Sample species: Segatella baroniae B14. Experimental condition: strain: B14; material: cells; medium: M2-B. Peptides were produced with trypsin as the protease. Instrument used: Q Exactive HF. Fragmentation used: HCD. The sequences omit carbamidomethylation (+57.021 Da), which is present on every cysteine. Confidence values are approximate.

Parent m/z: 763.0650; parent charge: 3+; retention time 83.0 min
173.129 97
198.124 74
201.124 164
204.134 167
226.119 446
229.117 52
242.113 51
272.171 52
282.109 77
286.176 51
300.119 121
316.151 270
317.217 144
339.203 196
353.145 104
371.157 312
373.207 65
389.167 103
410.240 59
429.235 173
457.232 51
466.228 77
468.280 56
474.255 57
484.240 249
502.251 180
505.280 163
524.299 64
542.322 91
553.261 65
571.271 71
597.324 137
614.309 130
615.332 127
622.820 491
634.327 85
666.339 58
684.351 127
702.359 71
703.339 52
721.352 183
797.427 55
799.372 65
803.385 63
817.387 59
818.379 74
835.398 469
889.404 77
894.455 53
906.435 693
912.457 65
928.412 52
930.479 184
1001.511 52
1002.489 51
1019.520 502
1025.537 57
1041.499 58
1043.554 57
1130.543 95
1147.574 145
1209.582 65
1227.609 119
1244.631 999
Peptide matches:
* ESTALLSLDIPQLANSEGMLGK - 99%
Mods: none
Calculated mass: 2286.1777 Da
Mass error: -2.0 ppm
Bond coverage: 14 of 21
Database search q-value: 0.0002
From protein: Uncharacterized protein (PBR_2189, D8DWW1)
Protein positions: 16-37
Neutral mass: 2286.173 Da
Interpreted peaks: 204.134 y2+ | 317.217 y3+ | 505.280 y5+ | 634.327 y6+ | 721.352 y7+ | 835.398 y8+ | 906.435 y9+ | 1019.520 y10+ | 1147.574 y11+ | 1244.631 y12+ | 622.820 y12++ | 389.167 b4+ | 502.251 b5+ | 615.332 b6+ | 930.479 b9+ | 1043.554 b10+ | 703.339 y7-H2O+ | 817.387 y8-H2O+ | 818.379 y8-NH3+ | 889.404 y9-NH3+ | 1001.511 y10-H2O+ | 1002.489 y10-NH3+ | 1130.543 y11-NH3+ | 1227.609 y12-NH3+ | 614.309 y12-NH3++ | 300.119 b3-H2O+ | 371.157 b4-H2O+ | 484.240 b5-H2O+ | 597.324 b6-H2O+ | 684.351 b7-H2O+ | 474.255 a5+ | 173.129 internal LS-CO | 198.124 internal PQ-CO | 201.124 internal LS | 226.119 internal PQ | 229.117 internal LD | 286.176 internal TAL | 316.151 internal SLD | 339.203 internal IPQ | 373.207 internal STAL | 410.240 internal PQLA | 429.235 internal LSLD